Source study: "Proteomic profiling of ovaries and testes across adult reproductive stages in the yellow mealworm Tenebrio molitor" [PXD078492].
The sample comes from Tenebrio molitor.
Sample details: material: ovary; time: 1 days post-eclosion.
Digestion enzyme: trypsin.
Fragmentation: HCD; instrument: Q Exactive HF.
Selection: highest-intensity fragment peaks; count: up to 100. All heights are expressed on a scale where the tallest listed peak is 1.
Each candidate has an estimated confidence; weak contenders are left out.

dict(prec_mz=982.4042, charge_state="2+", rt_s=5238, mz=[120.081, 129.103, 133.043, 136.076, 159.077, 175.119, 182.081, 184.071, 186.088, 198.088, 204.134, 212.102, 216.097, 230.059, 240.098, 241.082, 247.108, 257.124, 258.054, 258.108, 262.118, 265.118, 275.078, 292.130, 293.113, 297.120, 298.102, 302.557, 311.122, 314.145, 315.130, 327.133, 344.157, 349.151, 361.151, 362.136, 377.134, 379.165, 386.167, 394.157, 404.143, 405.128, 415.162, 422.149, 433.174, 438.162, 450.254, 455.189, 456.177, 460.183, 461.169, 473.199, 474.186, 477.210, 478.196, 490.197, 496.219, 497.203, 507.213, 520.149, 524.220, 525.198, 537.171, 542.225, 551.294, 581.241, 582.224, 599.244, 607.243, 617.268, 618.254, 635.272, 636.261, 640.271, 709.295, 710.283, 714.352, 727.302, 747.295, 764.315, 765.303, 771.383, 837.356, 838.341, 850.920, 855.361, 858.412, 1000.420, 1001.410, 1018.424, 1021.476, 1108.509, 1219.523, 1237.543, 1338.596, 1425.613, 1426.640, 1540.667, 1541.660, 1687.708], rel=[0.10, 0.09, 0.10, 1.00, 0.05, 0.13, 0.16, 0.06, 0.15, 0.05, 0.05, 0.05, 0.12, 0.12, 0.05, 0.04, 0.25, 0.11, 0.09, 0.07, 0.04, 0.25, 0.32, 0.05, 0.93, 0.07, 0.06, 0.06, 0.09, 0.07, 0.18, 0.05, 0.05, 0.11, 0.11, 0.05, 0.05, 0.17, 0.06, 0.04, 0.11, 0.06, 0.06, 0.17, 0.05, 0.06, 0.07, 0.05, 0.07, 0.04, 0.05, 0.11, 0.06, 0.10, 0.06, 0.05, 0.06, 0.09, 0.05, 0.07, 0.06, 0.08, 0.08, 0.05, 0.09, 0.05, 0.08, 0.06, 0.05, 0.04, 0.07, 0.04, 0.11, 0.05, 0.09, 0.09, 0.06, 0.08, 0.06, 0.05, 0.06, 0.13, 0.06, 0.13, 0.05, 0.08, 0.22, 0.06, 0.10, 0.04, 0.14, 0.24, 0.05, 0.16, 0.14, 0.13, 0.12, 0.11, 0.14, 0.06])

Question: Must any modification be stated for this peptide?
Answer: No, nothing to report.

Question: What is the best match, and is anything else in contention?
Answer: QSYYGQQYSAGQEYEY - 99%

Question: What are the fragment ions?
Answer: 136.076 is Y immonium, 293.113 is y2-H2O+, 315.130 is internal-GQE, 182.081 is y1+, 838.341 is b7-NH3+, 216.097 is b2+, 361.151 is b3-H2O+, 257.124 is internal-AGQ, 349.151 is internal-YGQ, 477.210 is internal-YGQQ, 710.283 is b6-NH3+, 709.295 is b6-H2O+, 311.122 is y2+, 855.361 is b7+, 727.302 is b6+, 525.198 is b4-NH3+, 297.120 is internal-GQE-H2O, 314.145 is internal-GQQ, 456.177 is y3-H2O+, 599.244 is b5+, 837.356 is b7-H2O+, 1000.420 is b8-H2O+, 474.186 is y3+, 386.167 is internal-AGQE, 362.136 is b3-NH3+, 542.225 is b4+, 344.157 is internal-SAGQ, 198.088 is b2-H2O+, 1018.424 is b8+

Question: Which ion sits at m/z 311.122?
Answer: Assignment for m/z 311.122: y2+, i.e. the last 2 residues (EY), charge 1+.

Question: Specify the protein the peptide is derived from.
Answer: 86 kDa early-staged encapsulation inducing protein (enp-6, Q9Y1W5), residues 739 to 754.

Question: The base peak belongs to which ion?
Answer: m/z 136.076, ion Y immonium, the immonium ion of tyrosine.

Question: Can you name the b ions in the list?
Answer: b2, b4, b5, b6, b7 and b8.